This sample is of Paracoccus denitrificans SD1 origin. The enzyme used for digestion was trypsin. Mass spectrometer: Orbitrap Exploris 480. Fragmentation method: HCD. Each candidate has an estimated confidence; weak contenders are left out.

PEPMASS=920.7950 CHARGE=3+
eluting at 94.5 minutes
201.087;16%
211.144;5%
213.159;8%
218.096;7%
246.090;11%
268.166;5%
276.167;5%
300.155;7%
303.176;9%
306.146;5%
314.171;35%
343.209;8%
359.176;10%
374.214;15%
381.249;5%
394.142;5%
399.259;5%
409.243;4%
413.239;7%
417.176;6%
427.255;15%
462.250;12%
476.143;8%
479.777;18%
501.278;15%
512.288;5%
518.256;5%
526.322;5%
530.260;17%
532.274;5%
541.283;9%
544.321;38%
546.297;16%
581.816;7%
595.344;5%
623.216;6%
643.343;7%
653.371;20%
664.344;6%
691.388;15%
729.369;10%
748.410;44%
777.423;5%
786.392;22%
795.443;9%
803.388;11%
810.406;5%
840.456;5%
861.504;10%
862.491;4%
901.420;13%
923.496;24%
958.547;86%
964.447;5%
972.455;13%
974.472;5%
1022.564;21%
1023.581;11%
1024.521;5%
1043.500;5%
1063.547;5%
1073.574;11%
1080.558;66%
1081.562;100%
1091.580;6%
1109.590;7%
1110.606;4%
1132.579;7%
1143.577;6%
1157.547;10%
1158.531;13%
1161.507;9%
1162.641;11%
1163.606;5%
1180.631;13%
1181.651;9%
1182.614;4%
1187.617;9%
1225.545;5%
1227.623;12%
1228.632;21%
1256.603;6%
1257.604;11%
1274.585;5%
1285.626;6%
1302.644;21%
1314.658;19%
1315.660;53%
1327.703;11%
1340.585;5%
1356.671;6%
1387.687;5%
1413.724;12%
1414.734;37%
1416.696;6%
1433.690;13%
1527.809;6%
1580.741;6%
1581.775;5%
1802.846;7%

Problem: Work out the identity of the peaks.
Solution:
y2: 303.176
y3: 374.214
y5: 544.321
y6: 691.388
y7: 748.410
y9: 958.547
y9^2: 479.777
y10: 1073.574
y11: 1187.617
y12: 1302.644
y13: 1433.690
y14: 1580.741
b2: 213.159
b8: 795.443
b9: 923.496
b9^2: 462.250
b10: 1022.564
b11: 1109.590
b12: 1180.631
b13: 1327.703
b17: 1802.846
y12-17: 1285.626
y18-18^2: 974.472
b8-18: 777.423
b11-18: 1091.580
b11-18^2: 546.297
b12-17: 1163.606
b12-18^2: 581.816
int(PLG): 268.166
int(SAF): 306.146
int(FMD): 394.142
int(MDND): 476.143

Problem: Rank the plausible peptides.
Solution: VLSGHSTLQVSAFMDNDPLGFGLAQR - high, 99%

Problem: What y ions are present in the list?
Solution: y2, y3, y5, y6, y7, y9, y10, y11, y12, y13 and y14.

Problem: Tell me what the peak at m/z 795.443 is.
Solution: The annotation at m/z 795.443 is b8, which stands for the first 8 residues (VLSGHSTL), charge 1+.

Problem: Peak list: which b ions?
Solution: b2, b8, b9, b10, b11, b12, b13 and b17.

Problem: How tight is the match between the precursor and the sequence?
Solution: Since the calculated m/z is 920.7973, the error works out to -2.5 ppm.